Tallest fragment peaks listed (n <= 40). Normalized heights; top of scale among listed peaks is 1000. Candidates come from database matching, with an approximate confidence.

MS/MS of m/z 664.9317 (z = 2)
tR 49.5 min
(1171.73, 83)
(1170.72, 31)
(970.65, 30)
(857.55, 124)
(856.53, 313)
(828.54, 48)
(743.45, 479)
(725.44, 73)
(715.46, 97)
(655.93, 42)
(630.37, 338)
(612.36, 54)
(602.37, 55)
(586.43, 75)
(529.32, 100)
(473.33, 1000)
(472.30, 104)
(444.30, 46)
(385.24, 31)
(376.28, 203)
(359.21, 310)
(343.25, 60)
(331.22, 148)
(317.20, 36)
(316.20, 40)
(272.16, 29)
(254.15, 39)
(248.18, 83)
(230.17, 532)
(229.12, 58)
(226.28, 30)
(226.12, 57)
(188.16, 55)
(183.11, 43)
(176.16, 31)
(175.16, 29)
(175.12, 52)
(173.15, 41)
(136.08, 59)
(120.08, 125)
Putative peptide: (tmt)-ELGTLIPK(tmt)
Confidence: 99%
Next best: none
Mods: a TMT 6/10/11-plex tag on the N-terminus and a TMT 6/10/11-plex tag on K8
Matched intensity: 79%
Cleavages seen: 7 of 7
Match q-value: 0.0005
Precursor neutral mass: 1327.849 Da
Labelled peaks:
ion	m/z
tag ion	230.17
LGT-18 internal	254.15
LGT internal	272.16
a1	331.22
b1	359.21
y1	376.28
LGTL internal	385.24
a2	444.30
b2	472.30
y2	473.33
b3	529.32
a4	602.37
b4-18	612.36
b4	630.37
prec-18^2+	655.93
a5	715.46
b5-18	725.44
b5	743.45
a6	828.54
b6	856.53
y7	970.65

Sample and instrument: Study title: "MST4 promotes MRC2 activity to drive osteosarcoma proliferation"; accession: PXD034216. Taxon: Homo sapiens. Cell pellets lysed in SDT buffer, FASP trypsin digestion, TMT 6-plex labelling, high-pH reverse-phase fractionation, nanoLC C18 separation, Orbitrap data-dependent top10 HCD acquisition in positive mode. Sample conditions: strain: SaOS-2; material: osteosarcoma cells; tmt mix: MST4 overexpression and empty vector control, three replicates each. Protease: trypsin. The peptide ions were fragmented by HCD; the mass spectrometer was Orbitrap Fusion.